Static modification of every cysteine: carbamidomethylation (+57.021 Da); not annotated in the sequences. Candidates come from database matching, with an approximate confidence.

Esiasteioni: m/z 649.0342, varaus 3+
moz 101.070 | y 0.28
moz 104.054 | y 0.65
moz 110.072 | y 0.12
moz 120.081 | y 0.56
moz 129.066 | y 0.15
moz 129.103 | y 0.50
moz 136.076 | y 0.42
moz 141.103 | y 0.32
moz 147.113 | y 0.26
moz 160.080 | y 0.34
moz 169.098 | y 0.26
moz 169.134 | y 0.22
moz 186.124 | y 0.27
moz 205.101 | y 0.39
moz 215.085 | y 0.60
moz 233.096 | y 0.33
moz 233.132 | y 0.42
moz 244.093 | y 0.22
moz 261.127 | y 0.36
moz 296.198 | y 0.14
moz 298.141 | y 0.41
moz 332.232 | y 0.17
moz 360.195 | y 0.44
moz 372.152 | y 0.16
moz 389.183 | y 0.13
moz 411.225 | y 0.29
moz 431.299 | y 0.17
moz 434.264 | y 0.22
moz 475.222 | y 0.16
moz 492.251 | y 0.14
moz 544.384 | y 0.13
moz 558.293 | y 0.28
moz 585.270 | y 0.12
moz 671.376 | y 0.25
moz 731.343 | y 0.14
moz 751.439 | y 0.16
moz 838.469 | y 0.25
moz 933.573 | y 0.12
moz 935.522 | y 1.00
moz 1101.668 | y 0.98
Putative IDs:
1. M(+15.99)LVDQQIPAELFLVGKK | 0.99
Modified residues: oxidation on M1
Molecular formula: C89H149N21O25S
Monoisotopic mass: 1944.0754 Da
Mass error: +2.7 ppm
Explained intensity: 56%
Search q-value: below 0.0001
From protein: Phosphate acetyltransferase (HMPREF9195_00377, A0AA87NUD3)
Position in protein: 34-50
Neutral mass: 1944.081 Da
Order not shown by the fragments: M1-L2, P8-A9, E10-F12, G15-K16
Assignments:
147.113	y1 +K
332.232	y3 +GK
431.299	y4 +V
544.384	y5 +L
933.573	y8 +ELF
1101.668	y10 +PA
261.127	b2 +M(+15.99)L
360.195	b3 +V
475.222	b4 +D
731.343	b6 +QQ
129.103	y1-H2O
296.198	b3-CH4SO
411.225	b4-CH4SO
585.270	b5-H2O
233.132	a2
298.141	internal PAE
372.152	internal DQQ
558.293	internal PAELF
671.376	internal PAELFL
101.070	imm. Q
104.054	imm. M
120.081	imm. F
Likely also present: MTMPSFGISLSK (2+, m/z 649.83): b2 233.096, y4 434.264, y7 751.439, y8 838.469, y9 935.522

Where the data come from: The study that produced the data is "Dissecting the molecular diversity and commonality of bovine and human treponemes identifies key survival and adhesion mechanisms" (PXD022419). The sample: material: cell pellet. Proteins were cut into peptides with trypsin. Data were collected on Q Exactive.